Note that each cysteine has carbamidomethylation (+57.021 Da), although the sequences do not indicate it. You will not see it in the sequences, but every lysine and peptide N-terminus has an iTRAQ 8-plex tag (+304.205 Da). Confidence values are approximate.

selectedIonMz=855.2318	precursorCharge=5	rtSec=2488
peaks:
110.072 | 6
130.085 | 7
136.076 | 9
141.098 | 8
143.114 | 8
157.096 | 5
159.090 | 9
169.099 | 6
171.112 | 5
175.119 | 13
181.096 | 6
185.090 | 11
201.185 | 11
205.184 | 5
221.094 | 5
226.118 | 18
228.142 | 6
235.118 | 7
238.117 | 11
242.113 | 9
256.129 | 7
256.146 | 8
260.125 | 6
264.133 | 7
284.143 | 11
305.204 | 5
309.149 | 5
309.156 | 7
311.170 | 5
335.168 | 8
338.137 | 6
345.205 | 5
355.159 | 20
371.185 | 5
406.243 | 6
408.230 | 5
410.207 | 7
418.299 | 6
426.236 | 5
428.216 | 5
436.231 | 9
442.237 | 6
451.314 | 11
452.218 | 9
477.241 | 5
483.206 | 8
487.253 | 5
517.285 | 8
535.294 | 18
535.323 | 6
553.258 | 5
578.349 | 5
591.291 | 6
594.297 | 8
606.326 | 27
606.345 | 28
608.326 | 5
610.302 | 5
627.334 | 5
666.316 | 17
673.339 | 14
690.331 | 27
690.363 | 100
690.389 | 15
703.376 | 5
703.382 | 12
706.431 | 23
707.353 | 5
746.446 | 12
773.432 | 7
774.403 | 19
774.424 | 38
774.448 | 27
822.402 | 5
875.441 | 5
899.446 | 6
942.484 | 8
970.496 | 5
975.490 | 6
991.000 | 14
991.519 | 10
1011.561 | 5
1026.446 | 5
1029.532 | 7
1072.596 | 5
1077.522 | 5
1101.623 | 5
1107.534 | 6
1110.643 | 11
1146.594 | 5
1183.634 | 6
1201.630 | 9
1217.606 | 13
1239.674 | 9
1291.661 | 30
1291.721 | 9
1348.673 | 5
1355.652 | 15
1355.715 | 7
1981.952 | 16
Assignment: TEAPAPASATPQEPWPGPTTPSPTSRPPWAVDPAFAER
Confidence in the match: 90%
Modified residues: only the fixed ones | Chemical formula: C186[13C]7H287N50[15N]O59 | Monoisotopic mass: 4271.1230 Da | Share of listed intensity explained: 38% | Cleavages seen: 13 of 37 | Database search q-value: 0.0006 | Source protein: PDZ and LIM domain protein 7 (PDLIM7, A0ABI7Y8F4) | Location: 162-199 | Taxon: Felis catus
Identified fragments: 159.090 (W immonium), 175.119 (y_1), 238.117 (PAS-H2O internal), 242.113 (SAT-H2O internal), 256.129 (PAS internal), 260.125 (SAT internal), 355.159 (PQE internal), 428.216 (PASAT internal), 442.237 (PTSR internal), 517.285 (b_2-H2O), 535.294 (b_2), 578.349 (a_3), 606.345 (b_3), 673.339 (y_6-NH3), 690.363 (y_6), 703.382 (b_4), 774.424 (b_5), 942.484 (y_17++), 975.490 (y_9), 991.000 (y_18++), 1011.561 (b_8-H2O), 1029.532 (b_8), 1183.634 (b_10-H2O), 1201.630 (b_10), 1217.606 (y_23++), 1355.652 (y_12)

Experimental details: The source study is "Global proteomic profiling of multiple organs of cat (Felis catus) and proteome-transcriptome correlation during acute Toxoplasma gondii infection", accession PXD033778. Source species: Felis catus. Sample details: time: 7 days post-infection. Protease used: trypsin. Mass spectrometer: TripleTOF 5600.